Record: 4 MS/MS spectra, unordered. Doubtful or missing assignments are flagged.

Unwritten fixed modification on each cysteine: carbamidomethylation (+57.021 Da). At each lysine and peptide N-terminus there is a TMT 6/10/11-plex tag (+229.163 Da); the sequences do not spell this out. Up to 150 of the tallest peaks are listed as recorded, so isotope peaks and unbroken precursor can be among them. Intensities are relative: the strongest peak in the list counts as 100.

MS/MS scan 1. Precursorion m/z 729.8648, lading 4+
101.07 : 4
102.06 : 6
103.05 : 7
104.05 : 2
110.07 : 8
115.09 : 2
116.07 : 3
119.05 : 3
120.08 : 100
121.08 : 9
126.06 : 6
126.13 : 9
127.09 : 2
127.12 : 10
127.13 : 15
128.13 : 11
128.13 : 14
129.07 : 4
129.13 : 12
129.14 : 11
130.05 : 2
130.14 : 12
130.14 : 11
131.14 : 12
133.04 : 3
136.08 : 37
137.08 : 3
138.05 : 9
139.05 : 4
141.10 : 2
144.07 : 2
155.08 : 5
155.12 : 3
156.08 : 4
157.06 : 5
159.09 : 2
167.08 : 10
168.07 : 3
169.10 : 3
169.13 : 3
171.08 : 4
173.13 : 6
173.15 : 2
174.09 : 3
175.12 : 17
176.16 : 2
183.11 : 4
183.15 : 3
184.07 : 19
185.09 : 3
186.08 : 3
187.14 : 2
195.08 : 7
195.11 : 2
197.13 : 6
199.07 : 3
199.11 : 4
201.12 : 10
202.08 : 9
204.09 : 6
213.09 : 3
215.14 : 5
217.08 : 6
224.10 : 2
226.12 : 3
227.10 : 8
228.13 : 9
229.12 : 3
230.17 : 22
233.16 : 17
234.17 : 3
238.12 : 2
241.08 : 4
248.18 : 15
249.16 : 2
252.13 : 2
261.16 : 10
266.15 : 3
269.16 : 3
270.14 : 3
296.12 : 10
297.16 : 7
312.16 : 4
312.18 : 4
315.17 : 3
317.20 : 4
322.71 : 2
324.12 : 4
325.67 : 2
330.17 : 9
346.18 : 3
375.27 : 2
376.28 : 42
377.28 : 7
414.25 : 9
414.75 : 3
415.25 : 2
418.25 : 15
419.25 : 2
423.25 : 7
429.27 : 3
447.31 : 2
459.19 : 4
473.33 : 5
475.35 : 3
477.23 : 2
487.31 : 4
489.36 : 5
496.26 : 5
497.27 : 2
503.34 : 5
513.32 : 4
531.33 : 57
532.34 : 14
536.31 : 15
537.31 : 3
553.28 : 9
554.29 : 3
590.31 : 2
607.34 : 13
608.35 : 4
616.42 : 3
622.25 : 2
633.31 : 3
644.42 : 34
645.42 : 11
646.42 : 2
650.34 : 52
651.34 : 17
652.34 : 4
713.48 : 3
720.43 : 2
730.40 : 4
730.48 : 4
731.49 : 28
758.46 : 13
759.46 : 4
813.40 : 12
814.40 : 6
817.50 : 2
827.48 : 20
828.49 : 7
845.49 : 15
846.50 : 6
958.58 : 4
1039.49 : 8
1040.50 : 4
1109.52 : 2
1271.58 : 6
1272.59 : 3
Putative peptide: STLINSLFLTDLYS[Phospho]PEYPGPSHR
Reliability: 90%
Other possibilities: STLINSLFLT[Phospho]DLYSPEYPGPSHR (confidence 5%)
The doubt is over which residue is modified.
Modified residues: phosphorylation on S14
Chemical formula: C127[13C]4H200N30[15N]O42P
Mass error: -0.3 ppm
Backbone bonds with an ion: 14 of 22
Protein match: Septin-7 (SEPTIN7, Q16181)
Neutral mass: 2915.430 Da
Order taken from the database: F8-S14, P15-E16, P20-S21
Peak labels for the first candidate: 102.06 [imm. E]; 110.07 [imm. H]; 120.08 [imm. F]; 121.08 [imm. F iso1]; 126.13 [reporter]; 127.09 [int. PG-28]; 127.12 [reporter]; 127.13 [reporter]; 128.13 [reporter]; 128.13 [reporter]; 129.13 [reporter]; 129.14 [reporter]; 130.14 [reporter]; 130.14 [reporter]; 131.14 [reporter]; 136.08 [imm. Y]; 137.08 [imm. Y iso1]; 155.08 [int. PG]; 167.08 [int. PS-18]; 173.13 [int. SL-28]; 174.09 [int. NS-28]; 175.12 [y1]; 183.11 [int. SL-18]; 184.07 [int. NS-18]; 185.09 [int. PS]; 187.14 [int. TL-28]; 197.13 [int. TL-18]; 199.07 [int. TD-18]; 199.11 [int. PE-28]; 201.12 [int. SL]; 202.08 [int. NS]; 215.14 [int. TL]; 217.08 [int. TD]; 227.10 [int. PE]; 228.13 [int. IN]; 229.12 [int. DL]; 230.17 [intact tag]; 233.16 [int. LF-28]; 234.17 [int. LF-28 iso1]; 252.13 [int. PGP]; 261.16 [int. LF]; 297.16 [int. INS-18]; 312.16 [int. LTD-18]; 312.18 [y2]; 315.17 [int. INS]; 317.20 [b1]; 325.67 [y6^2+]; 330.17 [int. LTD]; 418.25 [b2]; 419.25 [b2 iso1]; 477.23 [int. FLTD]; 496.26 [y4]; 497.27 [y4 iso1]; 503.34 [a3]; 513.32 [b3-18]; 531.33 [b3]; 532.34 [b3 iso1]; 553.28 [y5]; 554.29 [y5 iso1]; 616.42 [a4]; 633.31 [y6-17]; 644.42 [b4]; 645.42 [b4 iso1]; 646.42 [b4 iso2]; 650.34 [y6]; 651.34 [y6 iso1]; 652.34 [y6 iso2]; 758.46 [b5]; 759.46 [b5 iso1]; 813.40 [y7]; 814.40 [y7 iso1]; 817.50 [a6]; 827.48 [b6-18]; 828.49 [b6-18 iso1]; 845.49 [b6]; 846.50 [b6 iso1]; 958.58 [b7]; 1039.49 [y9]; 1040.50 [y9 iso1]; 1271.58 [y11-98]; 1272.59 [y11-98 iso1]

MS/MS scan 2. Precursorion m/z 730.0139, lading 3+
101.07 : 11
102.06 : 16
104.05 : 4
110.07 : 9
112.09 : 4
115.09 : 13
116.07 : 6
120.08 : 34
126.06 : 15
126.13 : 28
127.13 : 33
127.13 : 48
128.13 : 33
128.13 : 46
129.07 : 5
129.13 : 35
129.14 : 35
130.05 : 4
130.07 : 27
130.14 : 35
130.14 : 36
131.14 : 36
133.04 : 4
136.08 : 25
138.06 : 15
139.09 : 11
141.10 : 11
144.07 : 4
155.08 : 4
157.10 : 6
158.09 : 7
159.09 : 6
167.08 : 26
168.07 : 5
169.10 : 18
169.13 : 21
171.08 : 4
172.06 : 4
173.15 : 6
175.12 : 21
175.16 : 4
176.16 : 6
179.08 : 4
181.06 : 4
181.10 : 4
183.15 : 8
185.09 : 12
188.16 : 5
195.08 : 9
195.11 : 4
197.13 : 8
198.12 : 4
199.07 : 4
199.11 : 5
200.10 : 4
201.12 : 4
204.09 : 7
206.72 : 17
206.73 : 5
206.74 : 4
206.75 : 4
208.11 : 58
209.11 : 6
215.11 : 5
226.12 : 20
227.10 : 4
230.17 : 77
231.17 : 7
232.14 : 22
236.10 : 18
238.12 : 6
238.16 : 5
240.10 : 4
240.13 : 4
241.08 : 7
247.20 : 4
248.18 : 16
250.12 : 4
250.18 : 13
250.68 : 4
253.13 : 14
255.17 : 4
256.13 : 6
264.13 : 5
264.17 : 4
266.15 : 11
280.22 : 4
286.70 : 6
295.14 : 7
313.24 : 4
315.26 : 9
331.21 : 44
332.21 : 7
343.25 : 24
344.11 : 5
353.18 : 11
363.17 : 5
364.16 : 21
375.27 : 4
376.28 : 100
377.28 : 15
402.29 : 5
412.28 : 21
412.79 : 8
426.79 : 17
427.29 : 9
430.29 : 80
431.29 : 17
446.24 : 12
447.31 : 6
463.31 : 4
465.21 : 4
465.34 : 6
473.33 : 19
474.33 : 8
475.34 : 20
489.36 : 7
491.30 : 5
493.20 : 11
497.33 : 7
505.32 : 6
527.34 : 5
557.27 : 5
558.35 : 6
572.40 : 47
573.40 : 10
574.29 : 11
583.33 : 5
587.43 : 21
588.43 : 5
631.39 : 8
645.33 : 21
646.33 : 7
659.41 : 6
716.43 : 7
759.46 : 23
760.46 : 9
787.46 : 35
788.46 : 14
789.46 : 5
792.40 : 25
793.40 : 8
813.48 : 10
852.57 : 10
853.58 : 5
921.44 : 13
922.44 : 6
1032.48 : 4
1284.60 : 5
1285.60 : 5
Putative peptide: no peptide assigned
Neutral mass: 2187.020 Da

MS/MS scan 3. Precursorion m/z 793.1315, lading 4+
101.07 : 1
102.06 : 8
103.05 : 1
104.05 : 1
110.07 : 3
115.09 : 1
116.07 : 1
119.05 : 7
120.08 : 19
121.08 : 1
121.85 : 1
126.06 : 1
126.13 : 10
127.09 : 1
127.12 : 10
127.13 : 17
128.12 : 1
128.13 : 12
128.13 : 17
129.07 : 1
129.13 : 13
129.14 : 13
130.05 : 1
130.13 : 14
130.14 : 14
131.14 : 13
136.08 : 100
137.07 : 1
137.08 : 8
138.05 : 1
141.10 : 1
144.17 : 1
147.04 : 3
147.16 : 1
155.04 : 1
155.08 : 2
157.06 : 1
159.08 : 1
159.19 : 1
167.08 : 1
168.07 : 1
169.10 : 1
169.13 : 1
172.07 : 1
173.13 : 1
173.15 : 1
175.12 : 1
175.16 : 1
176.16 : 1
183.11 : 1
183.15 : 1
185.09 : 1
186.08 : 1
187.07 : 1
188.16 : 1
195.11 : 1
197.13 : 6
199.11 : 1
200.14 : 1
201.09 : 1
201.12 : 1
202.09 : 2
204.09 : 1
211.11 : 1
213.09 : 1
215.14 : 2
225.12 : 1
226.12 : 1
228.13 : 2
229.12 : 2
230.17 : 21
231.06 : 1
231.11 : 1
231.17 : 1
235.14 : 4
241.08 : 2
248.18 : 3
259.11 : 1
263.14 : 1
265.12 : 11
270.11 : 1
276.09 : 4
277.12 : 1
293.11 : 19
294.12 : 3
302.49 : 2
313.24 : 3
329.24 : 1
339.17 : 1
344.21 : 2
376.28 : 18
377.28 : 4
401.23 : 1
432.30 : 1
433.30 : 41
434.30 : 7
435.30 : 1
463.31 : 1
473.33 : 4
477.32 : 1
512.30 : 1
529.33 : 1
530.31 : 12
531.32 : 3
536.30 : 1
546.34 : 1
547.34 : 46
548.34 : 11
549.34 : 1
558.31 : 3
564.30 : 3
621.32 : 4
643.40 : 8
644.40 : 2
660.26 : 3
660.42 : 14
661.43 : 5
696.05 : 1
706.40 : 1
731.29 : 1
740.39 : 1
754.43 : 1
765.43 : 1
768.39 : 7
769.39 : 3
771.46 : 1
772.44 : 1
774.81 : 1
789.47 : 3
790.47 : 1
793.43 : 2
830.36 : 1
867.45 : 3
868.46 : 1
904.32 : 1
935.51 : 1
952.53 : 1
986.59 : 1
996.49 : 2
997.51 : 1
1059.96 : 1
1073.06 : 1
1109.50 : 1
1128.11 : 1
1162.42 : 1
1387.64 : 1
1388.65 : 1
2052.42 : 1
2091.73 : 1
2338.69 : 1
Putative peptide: NGYGFVEFEDSRDADDAVYELNGK at M+1
Reliability: 99%
Modified residues: only the fixed ones
Chemical formula: C134[13C]8H208N32[15N]2O48
Backbone bonds with an ion: 14 of 23
Protein match: Serine/arginine-rich splicing factor 6 (SRSF6, Q13247)
Neutral mass: 3168.497 Da (M+1 peak)
Order taken from the database: F8-D10, S11-V18
Peak labels: 102.06 [imm. E]; 120.08 [imm. F]; 121.08 [imm. F iso1]; 126.13 [reporter]; 127.12 [reporter]; 127.13 [reporter]; 128.12 [reporter]; 128.13 [reporter]; 128.13 [reporter]; 129.13 [reporter]; 129.14 [reporter]; 130.13 [reporter]; 130.14 [reporter]; 131.14 [reporter]; 136.08 [imm. Y]; 137.08 [imm. Y iso1]; 159.08 [int. DA-28]; 172.07 [int. NG]; 187.07 [int. DA]; 200.14 [int. LN-28]; 201.12 [int. VE-28]; 211.11 [int. VE-18]; 228.13 [int. LN]; 229.12 [int. VE]; 230.17 [intact tag]; 231.06 [int. DD]; 231.17 [intact tag iso1]; 235.14 [int. VY-28]; 259.11 [int. EF-18]; 263.14 [int. VY]; 265.12 [int. YE-28]; 277.12 [int. EF]; 293.11 [int. YE]; 294.12 [int. YE iso1]; 344.21 [b1]; 376.28 [y1]; 377.28 [y1 iso1]; 401.23 [b2]; 433.30 [y2]; 434.30 [y2 iso1]; 435.30 [y2 iso2]; 529.33 [y3-18]; 530.31 [y3-17]; 531.32 [y3-17 iso1]; 536.30 [a3]; 547.34 [y3]; 548.34 [y3 iso1]; 549.34 [y3 iso2]; 564.30 [b3]; 621.32 [b4]; 643.40 [y4-17]; 644.40 [y4-17 iso1]; 660.42 [y4]; 661.43 [y4 iso1]; 740.39 [a5]; 768.39 [b5]; 769.39 [b5 iso1]; 771.46 [y5-18]; 772.44 [y5-17]; 789.47 [y5]; 790.47 [y5 iso1]; 867.45 [b6]; 868.46 [b6 iso1]; 935.51 [y6-17]; 952.53 [y6]; 996.49 [b7]; 997.51 [b7 iso1]; 1387.64 [b10]; 1388.65 [b10 iso1]

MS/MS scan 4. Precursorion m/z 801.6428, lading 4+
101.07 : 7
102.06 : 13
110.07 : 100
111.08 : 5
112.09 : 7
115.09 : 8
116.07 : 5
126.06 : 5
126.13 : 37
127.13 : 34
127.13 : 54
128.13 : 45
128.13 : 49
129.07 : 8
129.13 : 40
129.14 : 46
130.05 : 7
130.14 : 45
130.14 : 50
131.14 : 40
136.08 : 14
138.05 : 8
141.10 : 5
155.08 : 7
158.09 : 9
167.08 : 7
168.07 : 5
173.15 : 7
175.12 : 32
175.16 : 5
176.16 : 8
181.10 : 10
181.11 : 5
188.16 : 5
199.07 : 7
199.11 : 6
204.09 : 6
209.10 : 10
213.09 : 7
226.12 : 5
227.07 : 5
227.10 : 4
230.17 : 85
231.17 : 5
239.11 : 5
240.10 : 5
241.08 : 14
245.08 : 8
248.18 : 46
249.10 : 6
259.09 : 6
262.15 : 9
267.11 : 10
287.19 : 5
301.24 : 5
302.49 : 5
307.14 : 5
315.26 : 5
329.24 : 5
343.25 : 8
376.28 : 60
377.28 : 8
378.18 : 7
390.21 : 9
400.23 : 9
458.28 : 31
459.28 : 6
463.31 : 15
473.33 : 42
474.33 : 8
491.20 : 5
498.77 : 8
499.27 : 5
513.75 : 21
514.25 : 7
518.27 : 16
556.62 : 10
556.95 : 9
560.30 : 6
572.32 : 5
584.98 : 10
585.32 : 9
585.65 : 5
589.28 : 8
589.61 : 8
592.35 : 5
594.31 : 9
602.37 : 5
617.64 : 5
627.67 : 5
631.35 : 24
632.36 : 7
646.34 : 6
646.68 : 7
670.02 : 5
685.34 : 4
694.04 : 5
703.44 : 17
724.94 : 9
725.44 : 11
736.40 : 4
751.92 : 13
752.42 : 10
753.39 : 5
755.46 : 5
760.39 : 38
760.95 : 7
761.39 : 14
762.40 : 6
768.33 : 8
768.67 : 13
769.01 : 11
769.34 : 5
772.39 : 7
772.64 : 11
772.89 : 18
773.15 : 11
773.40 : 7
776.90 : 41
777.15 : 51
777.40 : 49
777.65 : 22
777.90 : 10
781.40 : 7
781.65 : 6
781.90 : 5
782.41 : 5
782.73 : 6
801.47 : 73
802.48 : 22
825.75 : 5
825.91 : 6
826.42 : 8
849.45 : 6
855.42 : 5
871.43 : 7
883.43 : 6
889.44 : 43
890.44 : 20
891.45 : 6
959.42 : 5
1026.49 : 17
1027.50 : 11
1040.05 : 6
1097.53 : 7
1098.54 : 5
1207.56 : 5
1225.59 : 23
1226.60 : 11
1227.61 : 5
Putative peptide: none found
Neutral mass: 3202.542 Da

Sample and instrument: Species: Homo sapiens. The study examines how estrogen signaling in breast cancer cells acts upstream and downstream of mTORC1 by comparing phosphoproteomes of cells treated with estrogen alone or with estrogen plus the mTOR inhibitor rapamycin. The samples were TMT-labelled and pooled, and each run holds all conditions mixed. Data were collected on Q Exactive.